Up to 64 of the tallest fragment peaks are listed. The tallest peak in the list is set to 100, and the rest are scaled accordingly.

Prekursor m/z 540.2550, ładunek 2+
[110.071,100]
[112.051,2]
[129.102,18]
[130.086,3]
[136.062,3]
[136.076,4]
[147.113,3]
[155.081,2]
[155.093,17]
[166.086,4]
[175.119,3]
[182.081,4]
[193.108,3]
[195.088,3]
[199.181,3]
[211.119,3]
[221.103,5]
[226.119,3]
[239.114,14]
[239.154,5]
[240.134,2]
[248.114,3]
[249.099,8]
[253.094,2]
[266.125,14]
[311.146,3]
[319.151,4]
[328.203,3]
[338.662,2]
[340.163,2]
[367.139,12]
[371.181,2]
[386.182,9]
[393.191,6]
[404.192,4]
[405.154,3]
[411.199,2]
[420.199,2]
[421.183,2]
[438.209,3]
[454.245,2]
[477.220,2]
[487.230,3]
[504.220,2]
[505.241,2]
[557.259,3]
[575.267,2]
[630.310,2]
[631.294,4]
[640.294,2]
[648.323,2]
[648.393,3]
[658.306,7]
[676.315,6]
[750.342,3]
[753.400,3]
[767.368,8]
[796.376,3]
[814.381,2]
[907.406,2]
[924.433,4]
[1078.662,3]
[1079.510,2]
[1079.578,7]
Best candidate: HQATHTHTF - secure, 99%
Mods: none
Chemical formula: C47H66N16O14
Precursor mass error: +0.9 ppm
Backbone bonds with an ion: 5 of 8
Source protein: Zinc finger protein 322 (ZNF322, Q6U7Q0)
Observed mass: 1078.495 Da
Order taken from the database: H1-Q2, A3-T4, H7-T8
Annotated peaks: imm. H at 110.071; y1 at 166.086; internal-TH-CO at 211.119; internal-TH-H2O at 221.103; internal-TH at 239.114; b2-H2O at 248.114; b2-NH3 at 249.099; b2 at 266.125; b3-H2O at 319.151; b6++ at 338.662; internal-THT at 340.163; y3-H2O at 386.182; y3 at 404.192; internal-ATHT at 411.199; b4-H2O at 420.199; b4-NH3 at 421.183; b4 at 438.209; internal-THTH at 477.220; y4-H2O at 487.230; y4 at 505.241; b5-H2O at 557.259; b5 at 575.267; a6 at 648.323; b6-H2O at 658.306; b6 at 676.315; y7-H2O at 796.376; y7 at 814.381; y8-H2O at 924.433

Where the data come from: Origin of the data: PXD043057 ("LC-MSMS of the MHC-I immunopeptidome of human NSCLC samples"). The sample analysed here came from Homo sapiens. Conditions of this sample: material: lung tumor tissue; clinical group: non-small cell lung carcinoma; extract: MHC class I immunoprecipitation (W6/32), eluted peptides. Sample preparation did not include digestion with a protease. Source instrument: orbitrap.